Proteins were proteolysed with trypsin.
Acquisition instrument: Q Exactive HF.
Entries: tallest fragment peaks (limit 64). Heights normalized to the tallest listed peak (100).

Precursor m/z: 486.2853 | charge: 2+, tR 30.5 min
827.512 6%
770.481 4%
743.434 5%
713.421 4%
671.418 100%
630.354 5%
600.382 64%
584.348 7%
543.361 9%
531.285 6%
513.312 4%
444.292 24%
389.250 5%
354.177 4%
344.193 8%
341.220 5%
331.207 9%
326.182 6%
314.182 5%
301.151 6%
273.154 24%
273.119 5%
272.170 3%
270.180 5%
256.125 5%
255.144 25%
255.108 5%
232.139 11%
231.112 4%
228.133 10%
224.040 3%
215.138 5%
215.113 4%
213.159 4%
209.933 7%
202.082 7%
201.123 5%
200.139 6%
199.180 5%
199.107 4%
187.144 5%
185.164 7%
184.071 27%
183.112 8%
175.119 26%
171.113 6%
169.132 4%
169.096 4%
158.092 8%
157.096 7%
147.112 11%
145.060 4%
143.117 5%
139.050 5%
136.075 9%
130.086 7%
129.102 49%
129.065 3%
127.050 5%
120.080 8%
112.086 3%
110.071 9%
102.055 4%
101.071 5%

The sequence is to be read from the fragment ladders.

A neutral mass of 970.556 Da follows from the precursor at m/z 486.2853 with charge 2+.

From the C-terminus, the y series, with water plus one proton (19.018) as its origin:
y1 175.119: +156.101 = R
y2 232.139: +57.020 = G
y3 331.207: +99.068 = V
y4 444.292: +113.085 = L/I
y5 543.361: +99.069 = V
y6 600.382: +57.021 = G
y7 671.418: +71.036 = A
y8 770.481: +99.063 = V
y9 827.512: +57.031 = G
Taking the last y ion from MH+ leaves 144.05 = maybe G + S; order not shown

From the N-terminus, the b series, with one proton (1.007) as its origin:
b2 145.060: +144.053 = maybe G + S; order not shown
b3 202.082: +57.022 = G
b4 301.151: +99.069 = V

These steps get as far as <144.053>GVAGVLVGR, leaving the gaps open. L = Leu or Ile.

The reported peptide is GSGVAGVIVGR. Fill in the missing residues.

GS accounts for the 144.053 gap (calc. 144.053).
Its calculated mass is 970.556 Da, and the precursor gives 970.556.

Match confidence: confident
Annotation:
- internal AG-28, 101.071
- Imm-R-17, 112.086
- b2-18, 127.050
- internal AG, 129.065
- internal GV-28, 129.102
- internal VA-28, 143.117
- b2, 145.060
- internal GV, 157.096
- y1-17, 158.092
- internal VA, 171.113
- y1, 175.119
- b3-18, 184.071
- internal VI-28, 185.164
- b3, 202.082
- internal VI, 213.159
- y2-17, 215.113
- internal GVA, 228.133
- y2, 232.139
- internal GVI, 270.180
- a4, 273.154
- b4, 301.151
- y3-17, 314.182
- y3, 331.207
- internal AGVI, 341.220
- b5-18, 354.177
- y4, 444.292
- y5, 543.361
- y6, 600.382
- y7, 671.418
- y8, 770.481
- y9, 827.512